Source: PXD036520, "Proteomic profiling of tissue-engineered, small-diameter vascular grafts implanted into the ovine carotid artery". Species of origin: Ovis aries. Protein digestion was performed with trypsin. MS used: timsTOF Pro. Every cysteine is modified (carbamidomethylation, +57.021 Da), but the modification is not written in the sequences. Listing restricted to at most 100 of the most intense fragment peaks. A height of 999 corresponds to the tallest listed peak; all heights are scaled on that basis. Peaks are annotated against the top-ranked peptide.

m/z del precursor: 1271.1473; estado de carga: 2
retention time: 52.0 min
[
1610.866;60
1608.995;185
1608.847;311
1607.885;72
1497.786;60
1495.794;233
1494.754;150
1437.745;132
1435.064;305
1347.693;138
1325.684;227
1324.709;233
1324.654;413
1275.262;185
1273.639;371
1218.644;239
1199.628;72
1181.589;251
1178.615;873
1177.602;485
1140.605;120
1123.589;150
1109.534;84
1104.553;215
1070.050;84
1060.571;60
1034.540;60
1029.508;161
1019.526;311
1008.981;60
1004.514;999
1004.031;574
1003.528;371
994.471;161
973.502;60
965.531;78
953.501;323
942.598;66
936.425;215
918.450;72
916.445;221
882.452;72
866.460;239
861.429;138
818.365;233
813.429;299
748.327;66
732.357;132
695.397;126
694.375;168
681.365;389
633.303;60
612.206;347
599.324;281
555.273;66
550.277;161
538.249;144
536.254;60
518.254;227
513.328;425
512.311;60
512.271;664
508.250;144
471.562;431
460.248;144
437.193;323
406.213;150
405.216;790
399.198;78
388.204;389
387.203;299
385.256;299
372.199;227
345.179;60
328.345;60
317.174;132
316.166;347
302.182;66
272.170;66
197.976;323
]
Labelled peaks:
272.170 → y2
316.166 → b3-H2O
385.256 → y3
387.203 → b4-H2O
405.216 → b4
512.271 → internal-PETAI
536.254 → b5
633.303 → b6
695.397 → y5
866.460 → y8
965.531 → y9
1003.528 → y19²⁺
1004.031 → y19²⁺+i
1029.508 → b10-H2O
1104.553 → b11
1177.602 → y11
1199.628 → b12-H2O
1218.644 → y23-H2O²⁺
1324.654 → y12
1437.745 → y13
1494.754 → y14
1607.885 → y15
Ranking: {"SVFAMPETAIGLFPDVGGGYFLPR": 0.99}
Elemental formula: C120H177N27O32S
Precursor error: +1.1 ppm
Share of listed intensity explained: 33%
Cleavages seen: 13 of 23